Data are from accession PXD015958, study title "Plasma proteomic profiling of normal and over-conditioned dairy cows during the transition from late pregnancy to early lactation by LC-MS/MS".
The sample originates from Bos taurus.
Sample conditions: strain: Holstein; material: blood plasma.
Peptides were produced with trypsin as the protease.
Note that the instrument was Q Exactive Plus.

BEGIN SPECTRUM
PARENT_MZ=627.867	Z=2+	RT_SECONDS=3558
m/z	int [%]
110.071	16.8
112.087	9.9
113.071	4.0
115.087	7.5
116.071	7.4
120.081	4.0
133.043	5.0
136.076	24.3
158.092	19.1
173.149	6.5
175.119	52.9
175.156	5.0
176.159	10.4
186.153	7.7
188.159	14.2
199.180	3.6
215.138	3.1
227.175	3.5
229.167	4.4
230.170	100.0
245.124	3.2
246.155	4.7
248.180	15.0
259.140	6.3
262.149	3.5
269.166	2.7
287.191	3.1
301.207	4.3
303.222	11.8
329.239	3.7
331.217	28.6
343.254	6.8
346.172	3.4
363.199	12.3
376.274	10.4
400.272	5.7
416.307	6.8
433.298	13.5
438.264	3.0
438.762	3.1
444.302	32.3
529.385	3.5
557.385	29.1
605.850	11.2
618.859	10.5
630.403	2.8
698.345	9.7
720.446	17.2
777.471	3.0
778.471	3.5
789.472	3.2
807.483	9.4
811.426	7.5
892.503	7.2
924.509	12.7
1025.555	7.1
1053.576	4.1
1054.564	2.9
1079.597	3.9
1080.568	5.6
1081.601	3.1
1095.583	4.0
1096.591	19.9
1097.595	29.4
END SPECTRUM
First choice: (+229.16)-TLIYATTSR [0.75]
Observed mass: 1253.719 Da
Peak identities: 230.170 [cleaved tag], 175.119 [y1], 444.302 [b2], 557.385 [b3], 331.217 [b1], 136.076 [immonium Y], 158.092 [y1-17], 720.446 [b4], 924.509 [y8], 363.199 [y3], 303.222 [a1], 618.859 [p-18^2], 112.087 [immonium R-17], 698.345 [y6], 811.426 [y7], 416.307 [a2], 259.140 [y5-18^2], 199.180 [int. LI-28], 227.175 [int. LI], 262.149 [y2], 529.385 [a3], 346.172 [y3-17], 245.124 [y2-17]